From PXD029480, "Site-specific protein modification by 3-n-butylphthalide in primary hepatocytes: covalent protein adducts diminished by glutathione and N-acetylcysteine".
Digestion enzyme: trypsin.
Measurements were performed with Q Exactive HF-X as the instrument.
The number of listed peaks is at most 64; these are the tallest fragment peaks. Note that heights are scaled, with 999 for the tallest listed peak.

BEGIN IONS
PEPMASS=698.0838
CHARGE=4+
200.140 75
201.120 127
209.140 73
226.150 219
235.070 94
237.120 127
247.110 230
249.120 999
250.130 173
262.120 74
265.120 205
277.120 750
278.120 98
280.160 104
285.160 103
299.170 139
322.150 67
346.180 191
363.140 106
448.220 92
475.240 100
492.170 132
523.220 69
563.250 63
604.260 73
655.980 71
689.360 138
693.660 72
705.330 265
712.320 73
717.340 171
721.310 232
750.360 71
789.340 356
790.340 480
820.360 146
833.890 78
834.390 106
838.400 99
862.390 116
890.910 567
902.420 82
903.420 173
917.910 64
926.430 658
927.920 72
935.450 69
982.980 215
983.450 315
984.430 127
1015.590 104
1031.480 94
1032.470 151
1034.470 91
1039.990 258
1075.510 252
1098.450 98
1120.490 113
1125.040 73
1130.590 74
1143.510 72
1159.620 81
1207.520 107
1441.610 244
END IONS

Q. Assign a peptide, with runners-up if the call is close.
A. FEYTVANLAGGPKPHSHYDTEYHR, firm

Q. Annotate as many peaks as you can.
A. a2 = 249.120 | b2 = 277.120 | y16 2+ = 926.430 | y15 2+ = 890.910 | y5 = 705.330 | y18 2+ = 1039.990 | y19 2+ = 1075.510 | y11 = 1441.610 | y11 2+ = 721.310 | y17 2+ = 982.980 | YT internal = 265.120 | y19 3+ = 717.340 | y6 = 820.360 | ANL internal = 299.170 | y14 2+ = 862.390 | y8 = 1120.490 | y9 = 1207.520 | y13 2+ isotope = 834.390 | y3 = 475.240 | y22 3+ = 838.400 | y18-NH3 2+ = 1031.480 | b19-NH3 2+ = 1034.470 | y13 2+ = 833.890 | y11-H2O 2+ = 712.320 | y20 2+ = 1125.040 | y9 2+ = 604.260 | y18 3+ = 693.660 | y20 3+ = 750.360 | b4-H2O = 523.220 | PHS internal = 322.150 | y16-NH3 2+ = 917.910

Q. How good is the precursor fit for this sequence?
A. Expected m/z 698.0821; deviation +2.4 ppm.